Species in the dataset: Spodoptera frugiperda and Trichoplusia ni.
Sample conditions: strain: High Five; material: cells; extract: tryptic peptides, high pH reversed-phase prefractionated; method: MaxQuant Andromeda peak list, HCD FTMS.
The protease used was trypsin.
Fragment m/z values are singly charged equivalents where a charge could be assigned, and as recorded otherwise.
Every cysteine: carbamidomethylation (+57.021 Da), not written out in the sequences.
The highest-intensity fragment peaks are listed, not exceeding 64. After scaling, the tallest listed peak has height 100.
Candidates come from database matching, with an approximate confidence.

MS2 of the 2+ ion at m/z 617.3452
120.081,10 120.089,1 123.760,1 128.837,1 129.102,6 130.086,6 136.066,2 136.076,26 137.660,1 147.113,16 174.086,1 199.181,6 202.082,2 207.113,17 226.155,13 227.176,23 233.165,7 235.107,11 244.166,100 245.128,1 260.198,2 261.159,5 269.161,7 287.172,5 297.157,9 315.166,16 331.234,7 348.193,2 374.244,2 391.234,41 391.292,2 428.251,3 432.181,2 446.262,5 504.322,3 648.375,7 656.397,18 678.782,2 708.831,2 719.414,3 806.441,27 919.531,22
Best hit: [Carbamyl]-GTIISAFGSLPK
P(correct): 0.85
Other possibilities: anything else (0.15)
Formula: C56H92N14O17 | Calculated mass: 1232.6765 Da | Precursor mass error: -0.5 ppm | Matched intensity: 62% | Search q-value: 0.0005 | Observed mass: 1232.676 Da
Assigned peaks: 244.166 y2, 806.441 y8, 227.176 int II, 919.531 y9, 147.113 y1, 315.166 b3, 226.155 y2-18, 120.081 Imm-F, 297.157 b3-18, 648.375 y6, 199.181 int II-28, 129.102 y1-18, 130.086 y1-17, 287.172 a3, 428.251 b4, 719.414 y7, 202.082 b2, 174.086 a2